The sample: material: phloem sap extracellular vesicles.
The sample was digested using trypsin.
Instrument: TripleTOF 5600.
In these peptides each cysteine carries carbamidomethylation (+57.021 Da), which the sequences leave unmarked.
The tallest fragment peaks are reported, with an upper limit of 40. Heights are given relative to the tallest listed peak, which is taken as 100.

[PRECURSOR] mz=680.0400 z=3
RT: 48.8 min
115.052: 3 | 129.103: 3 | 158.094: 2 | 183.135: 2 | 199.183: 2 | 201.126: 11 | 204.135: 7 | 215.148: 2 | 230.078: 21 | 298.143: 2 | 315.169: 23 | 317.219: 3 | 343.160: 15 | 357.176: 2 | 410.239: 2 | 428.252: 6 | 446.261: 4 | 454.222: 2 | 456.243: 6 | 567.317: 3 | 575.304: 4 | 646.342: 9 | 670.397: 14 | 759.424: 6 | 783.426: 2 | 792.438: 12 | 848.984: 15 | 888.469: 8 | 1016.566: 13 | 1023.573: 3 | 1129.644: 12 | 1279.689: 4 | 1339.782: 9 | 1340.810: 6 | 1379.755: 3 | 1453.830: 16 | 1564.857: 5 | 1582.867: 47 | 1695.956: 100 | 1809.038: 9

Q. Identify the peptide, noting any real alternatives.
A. GGDILENPILKEIAEELGK, probability 99%

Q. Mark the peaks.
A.
1695.956 → y15
1582.867 → y14
315.169 → a4
230.078 → b3
1453.830 → y13
343.160 → b4
670.397 → y12++
1016.566 → y9
1129.644 → y10
646.342 → y6
1339.782 → y12
1809.038 → y16
888.469 → y8
204.135 → y2
759.424 → y7
428.252 → y4-H2O
456.243 → b5
1564.857 → y14-H2O
446.261 → y4
575.304 → y5
1279.689 → b12
567.317 → b11-NH3++
129.103 → y1-H2O
317.219 → y3
115.052 → b2
783.426 → y14-NH3++
357.176 → int(LEN)

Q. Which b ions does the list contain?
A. b2, b3, b4, b5 and b12.

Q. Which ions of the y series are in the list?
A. y2, y3, y4, y5, y6, y7, y8, y9, y10, y12, y13, y14, y15 and y16.

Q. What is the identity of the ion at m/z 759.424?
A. m/z 759.424 represents y7, namely the last 7 residues (IAEELGK), charge 1+.